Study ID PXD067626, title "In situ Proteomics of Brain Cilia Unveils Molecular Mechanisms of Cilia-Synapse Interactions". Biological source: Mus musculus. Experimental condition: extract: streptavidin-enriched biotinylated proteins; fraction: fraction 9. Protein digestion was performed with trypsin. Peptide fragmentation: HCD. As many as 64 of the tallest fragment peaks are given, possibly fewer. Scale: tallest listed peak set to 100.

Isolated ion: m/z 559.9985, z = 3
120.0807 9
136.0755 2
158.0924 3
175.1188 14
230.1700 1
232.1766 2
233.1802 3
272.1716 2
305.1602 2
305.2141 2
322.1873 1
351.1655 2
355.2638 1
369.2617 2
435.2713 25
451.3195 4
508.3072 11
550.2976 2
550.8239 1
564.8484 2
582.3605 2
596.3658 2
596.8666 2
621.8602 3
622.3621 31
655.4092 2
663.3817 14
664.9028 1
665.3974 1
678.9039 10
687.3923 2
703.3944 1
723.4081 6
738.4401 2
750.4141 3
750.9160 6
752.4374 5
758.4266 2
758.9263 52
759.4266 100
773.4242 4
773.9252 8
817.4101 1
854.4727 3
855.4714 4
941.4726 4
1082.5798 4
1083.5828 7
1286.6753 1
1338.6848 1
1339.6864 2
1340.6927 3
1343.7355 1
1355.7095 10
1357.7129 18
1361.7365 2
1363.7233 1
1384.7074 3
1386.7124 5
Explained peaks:
Imm-F: 120.0807
Imm-Y: 136.0755
y1-NH3: 158.0924
y1: 175.1188
y2-NH3: 305.1602
whole tag: 305.2141
y2: 322.1873
b1 2+: 369.2617
y3: 435.2713
b3 2+: 508.3072
y4: 550.2976
b4 2+: 564.8484
b5 2+: 622.3621
y5: 663.3817
b6 2+: 678.9039
b7 2+: 752.4374
y7: 941.4726
Leading candidate: (+304.21)-K(+304.21)YDLDLFR
Posterior probability: 99%
Modified residues: a TMTpro tag on the N-terminus and a TMTpro tag on K1
Elemental formula: C66[13C]14H126N14[15N]4O20
Theoretical neutral mass: 1676.9747 Da
Explained intensity: 33%
Cleavages seen: 6 of 7
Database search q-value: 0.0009
Protein match: Ryanodine receptor 3 (Ryr3, A2AGL3)
Residues: 2551-2558
Organism: Mus musculus
Measured neutral mass: 1676.974 Da